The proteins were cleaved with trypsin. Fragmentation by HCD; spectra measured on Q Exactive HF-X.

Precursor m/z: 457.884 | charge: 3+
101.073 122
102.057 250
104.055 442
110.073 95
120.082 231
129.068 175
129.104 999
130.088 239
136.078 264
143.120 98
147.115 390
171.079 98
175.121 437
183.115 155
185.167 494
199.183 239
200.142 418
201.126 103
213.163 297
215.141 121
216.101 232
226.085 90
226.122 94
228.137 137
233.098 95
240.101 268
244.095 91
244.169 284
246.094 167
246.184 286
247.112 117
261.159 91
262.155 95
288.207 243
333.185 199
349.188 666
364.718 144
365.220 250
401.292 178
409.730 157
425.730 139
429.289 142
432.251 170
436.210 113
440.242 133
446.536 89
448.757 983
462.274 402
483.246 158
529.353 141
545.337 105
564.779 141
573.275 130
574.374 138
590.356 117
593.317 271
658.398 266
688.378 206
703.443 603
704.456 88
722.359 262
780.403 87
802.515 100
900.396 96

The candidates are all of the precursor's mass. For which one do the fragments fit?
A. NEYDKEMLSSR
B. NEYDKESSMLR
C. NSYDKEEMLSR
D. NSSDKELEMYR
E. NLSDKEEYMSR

A

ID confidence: 99%
Marked peaks: 175.121 is y1 +R, 262.155 is y2 +S, 349.188 is y3 +S, 462.274 is y4 +L, 593.317 is y5 +M, 722.359 is y6 +E, 425.730 is y7++ +K, 483.246 is y8++ +D, 564.779 is y9++ +Y, 244.095 is b2 +NE, 226.085 is b2-H2O, 216.101 is a2, 102.057 is imm. E, 104.055 is imm. M, 136.078 is imm. Y